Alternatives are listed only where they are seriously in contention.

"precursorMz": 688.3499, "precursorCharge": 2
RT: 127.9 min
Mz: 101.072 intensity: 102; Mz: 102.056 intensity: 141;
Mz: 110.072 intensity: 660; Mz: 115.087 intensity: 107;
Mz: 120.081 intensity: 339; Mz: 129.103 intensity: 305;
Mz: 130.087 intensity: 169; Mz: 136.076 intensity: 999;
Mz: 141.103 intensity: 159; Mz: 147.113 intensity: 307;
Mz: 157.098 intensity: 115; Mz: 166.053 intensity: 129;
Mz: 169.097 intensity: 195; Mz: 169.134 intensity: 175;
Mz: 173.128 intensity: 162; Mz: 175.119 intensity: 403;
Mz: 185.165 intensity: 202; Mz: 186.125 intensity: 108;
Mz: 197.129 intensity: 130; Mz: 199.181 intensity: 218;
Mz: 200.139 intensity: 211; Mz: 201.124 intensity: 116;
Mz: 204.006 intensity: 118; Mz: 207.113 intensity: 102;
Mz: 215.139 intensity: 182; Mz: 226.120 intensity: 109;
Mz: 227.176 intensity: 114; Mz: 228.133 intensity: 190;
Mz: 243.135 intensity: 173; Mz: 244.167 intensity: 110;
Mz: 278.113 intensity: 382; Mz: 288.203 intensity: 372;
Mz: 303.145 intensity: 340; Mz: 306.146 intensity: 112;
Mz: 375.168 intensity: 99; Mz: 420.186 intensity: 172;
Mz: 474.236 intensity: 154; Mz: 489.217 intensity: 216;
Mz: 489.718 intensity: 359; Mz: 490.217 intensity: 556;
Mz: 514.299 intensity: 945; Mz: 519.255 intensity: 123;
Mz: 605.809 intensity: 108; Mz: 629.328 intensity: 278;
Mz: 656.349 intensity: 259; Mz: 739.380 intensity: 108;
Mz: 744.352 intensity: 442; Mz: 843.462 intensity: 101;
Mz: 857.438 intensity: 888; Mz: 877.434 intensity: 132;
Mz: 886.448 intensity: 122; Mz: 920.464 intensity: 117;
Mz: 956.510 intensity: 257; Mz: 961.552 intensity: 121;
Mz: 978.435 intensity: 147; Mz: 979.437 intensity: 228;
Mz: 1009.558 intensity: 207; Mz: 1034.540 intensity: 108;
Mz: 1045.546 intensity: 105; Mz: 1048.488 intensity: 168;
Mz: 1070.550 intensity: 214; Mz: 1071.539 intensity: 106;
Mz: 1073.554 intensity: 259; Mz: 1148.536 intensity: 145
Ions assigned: y1 at 175.12, y2 at 288.20, y4 at 514.30, y5 at 629.33, y6 at 744.35, y7 at 857.44, y8 at 956.51, y9 at 1070.55, b3 at 306.15, b4 at 420.19, b5 at 519.26, a2 at 115.09, imm(E) at 102.06, imm(Y) at 136.08
Potential peptides: {"AAYNVLDDPELR": "99%"}
Formula: C60H94N16O21
Calculated monoisotopic mass: 1374.6779 Da
Mass error: +5.3 ppm
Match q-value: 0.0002
Protein's organism: Homo sapiens
Measured neutral mass: 1374.685 Da
Residues whose order the peaks leave open: A1-Y3, P9-E10

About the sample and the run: Sample organism: Homo sapiens. Recorded for this sample: run type: pooled QC; method: Q Exactive HF-X, label-free data-dependent acquisition, unfractionated. Protease: trypsin. The peptide ions were fragmented by HCD.